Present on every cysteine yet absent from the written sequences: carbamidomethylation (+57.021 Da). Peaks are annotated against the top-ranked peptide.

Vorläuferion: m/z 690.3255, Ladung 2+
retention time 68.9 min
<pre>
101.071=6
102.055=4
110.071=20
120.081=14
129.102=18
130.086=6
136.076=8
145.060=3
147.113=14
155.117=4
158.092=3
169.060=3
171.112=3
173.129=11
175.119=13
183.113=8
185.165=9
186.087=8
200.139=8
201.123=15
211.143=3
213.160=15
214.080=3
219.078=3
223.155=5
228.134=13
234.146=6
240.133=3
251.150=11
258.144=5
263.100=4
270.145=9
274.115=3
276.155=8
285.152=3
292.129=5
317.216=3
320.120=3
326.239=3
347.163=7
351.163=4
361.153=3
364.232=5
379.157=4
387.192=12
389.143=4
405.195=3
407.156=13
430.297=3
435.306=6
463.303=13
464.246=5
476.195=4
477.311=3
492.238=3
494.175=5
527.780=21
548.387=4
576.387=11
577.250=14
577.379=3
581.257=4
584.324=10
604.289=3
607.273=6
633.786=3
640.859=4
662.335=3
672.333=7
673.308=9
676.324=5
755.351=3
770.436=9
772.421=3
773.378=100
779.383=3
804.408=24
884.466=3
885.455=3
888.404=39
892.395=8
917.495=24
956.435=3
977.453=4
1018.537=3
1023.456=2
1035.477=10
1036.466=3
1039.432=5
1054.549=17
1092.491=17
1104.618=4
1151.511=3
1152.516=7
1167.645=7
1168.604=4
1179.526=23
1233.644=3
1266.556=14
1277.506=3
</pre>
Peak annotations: 175.119 [y1 +R], 347.163 [y3 +GD], 577.250 [y5 +TE], 676.324 [y6 +V], 773.378 [y7 +P], 387.192 [y7²⁺], 888.404 [y8 +D], 1035.477 [y9 +F], 1092.491 [y10 +G], 1179.526 [y11 +S], 1266.556 [y12 +S], 633.786 [y12²⁺], 201.123 [b2 +LS], 492.238 [b5 +SGF], 607.273 [b6 +D], 158.092 [y1-NH3], 581.257 [y11-H2O²⁺], 183.113 [b2-H2O], 270.145 [b3-H2O], 173.129 [a2], 292.129 [int(SGF)], 407.156 [int(SGFD)], 102.055 [E immonium], 120.081 [F immonium]
Putative peptide: LSSGFDPVTEGDR (near certain)
Chemical formula: C58H90N16O23 | Error: -0.0 ppm | Share of listed intensity explained: 42% | Backbone bonds with an ion: 10 of 12 | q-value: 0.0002 | Precursor neutral mass: 1378.636 Da | Stretches of unproven order: T9-E10, G11-D12
Likely co-fragmented peptide: VLLHLISAQEEK, 2+, precursor 690.40. Ions: 147.113 [y1], 213.160 [b2], 276.155 [y2], 405.195 [y3], 463.303 [b4], 576.387 [b5], 604.289 [y5], 804.408 [y7], 917.495 [y8], 1054.549 [y9]

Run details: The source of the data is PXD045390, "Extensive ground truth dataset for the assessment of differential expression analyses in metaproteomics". Digested with trypsin. Fragmentation was carried out by HCD, with Orbitrap Exploris 480 as the instrument.